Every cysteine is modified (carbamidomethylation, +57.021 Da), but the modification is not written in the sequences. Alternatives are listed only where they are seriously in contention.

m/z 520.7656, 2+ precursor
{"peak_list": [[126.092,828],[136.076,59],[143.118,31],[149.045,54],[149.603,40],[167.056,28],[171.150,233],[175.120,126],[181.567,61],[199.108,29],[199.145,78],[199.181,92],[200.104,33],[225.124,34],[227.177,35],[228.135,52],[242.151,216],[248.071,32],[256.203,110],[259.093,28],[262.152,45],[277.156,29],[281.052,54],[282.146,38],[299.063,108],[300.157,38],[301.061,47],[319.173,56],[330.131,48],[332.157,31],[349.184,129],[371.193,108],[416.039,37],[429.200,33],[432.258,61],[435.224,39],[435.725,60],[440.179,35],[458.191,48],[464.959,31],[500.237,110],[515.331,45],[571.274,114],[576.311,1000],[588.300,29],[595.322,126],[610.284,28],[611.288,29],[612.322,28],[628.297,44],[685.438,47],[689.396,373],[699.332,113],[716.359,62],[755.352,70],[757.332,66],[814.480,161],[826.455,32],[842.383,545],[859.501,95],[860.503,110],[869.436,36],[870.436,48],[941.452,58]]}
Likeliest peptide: VVSCYISGR (confident, 99%)
Modifications: only the fixed ones
Elemental formula: C44H73N13O14S
Cleavages seen: 7 of 8
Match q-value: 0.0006
Taxon: Saccharomyces cerevisiae
Measured neutral mass: 1039.517 Da
Residues the ladder does not order: S7-G8
Marked peaks: 175.12 [y1], 319.17 [y3], 432.26 [y4], 595.32 [y5], 755.35 [y6], 842.38 [y7], 941.45 [y8], 199.15 [b2], 171.15 [a2], 136.08 [Y immonium]

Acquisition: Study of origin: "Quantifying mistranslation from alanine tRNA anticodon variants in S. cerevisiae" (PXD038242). Species of origin: Saccharomyces cerevisiae. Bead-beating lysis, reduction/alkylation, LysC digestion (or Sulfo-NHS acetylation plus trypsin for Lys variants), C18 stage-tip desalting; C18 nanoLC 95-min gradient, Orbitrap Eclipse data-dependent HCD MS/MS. Experimental condition: material: cells; medium: medium lacking leucine and uracil. The digest was prepared with trypsin. Instrument: Orbitrap Eclipse (fragmentation by HCD).